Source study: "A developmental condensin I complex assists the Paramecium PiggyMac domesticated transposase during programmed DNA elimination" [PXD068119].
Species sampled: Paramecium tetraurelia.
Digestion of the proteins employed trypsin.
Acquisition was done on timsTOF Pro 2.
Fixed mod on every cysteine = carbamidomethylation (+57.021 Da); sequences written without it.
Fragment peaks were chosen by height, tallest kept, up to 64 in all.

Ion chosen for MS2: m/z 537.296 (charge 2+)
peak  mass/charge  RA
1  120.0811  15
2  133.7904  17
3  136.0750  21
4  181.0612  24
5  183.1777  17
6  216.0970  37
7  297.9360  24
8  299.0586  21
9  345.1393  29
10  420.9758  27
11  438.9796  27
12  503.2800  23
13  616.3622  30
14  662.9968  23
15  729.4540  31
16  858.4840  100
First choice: SQEIIEVQK (prob. 99%)
Chemical formula: C46H80N12O17 | Monoisotopic mass: 1072.5764 Da | Intensity explained: 54% | Backbone bonds with an ion: 4 of 8 | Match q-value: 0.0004 | Order not shown by the fragments: S1-Q2, E6-K9
Assigned peaks:
* 216.0970 = b2
* 345.1393 = b3
* 503.2800 = y4
* 616.3622 = y5
* 729.4540 = y6
* 858.4840 = y7